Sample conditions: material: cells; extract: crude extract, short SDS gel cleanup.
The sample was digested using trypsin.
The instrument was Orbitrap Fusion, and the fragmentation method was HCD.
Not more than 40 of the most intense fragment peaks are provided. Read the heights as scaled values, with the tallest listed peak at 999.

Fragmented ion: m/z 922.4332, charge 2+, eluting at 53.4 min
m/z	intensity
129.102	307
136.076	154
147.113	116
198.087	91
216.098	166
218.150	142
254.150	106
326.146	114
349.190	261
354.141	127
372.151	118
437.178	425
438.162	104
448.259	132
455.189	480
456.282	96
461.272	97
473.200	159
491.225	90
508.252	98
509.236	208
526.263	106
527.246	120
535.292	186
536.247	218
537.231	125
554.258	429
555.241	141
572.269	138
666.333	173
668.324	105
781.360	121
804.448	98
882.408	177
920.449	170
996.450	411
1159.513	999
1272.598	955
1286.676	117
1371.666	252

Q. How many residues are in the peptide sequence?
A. It contains 17 residues.

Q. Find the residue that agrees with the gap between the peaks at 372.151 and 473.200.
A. Gap of 101.049 observed, consistent with residue mass 101.048 for threonine (T).

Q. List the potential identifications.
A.
* EGANTVIYNTDMSVMAK: 0.99

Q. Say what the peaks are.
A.
m/z 129.10: y1-H2O
m/z 136.08: imm. Y
m/z 147.11: y1
m/z 198.09: internal-NT-H2O
m/z 216.10: internal-NT
m/z 218.15: y2
m/z 349.19: y3
m/z 354.14: b4-H2O
m/z 372.15: b4
m/z 448.26: y4
m/z 455.19: b5-H2O
m/z 473.20: b5
m/z 535.29: y5
m/z 554.26: b6-H2O
m/z 555.24: b6-NH3
m/z 572.27: b6
m/z 666.33: y6
m/z 668.32: b7-NH3
m/z 781.36: y7
m/z 882.41: y8
m/z 996.45: y9
m/z 1159.51: y10
m/z 1272.60: y11
m/z 1371.67: y12

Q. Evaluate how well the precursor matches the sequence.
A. The m/z should be 922.4319 in theory, so the error is +1.4 ppm.

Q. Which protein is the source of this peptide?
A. Glutathionylspermidine synthetase (SMUL_0144, A0AA86AL19, Sulfurospirillum multivorans), residues 314 to 330.

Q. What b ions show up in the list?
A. b4, b5 and b6.

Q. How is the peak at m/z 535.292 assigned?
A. The peak at m/z 535.292 is the ion y5, which here means the last 5 residues (SVMAK), charge 1+.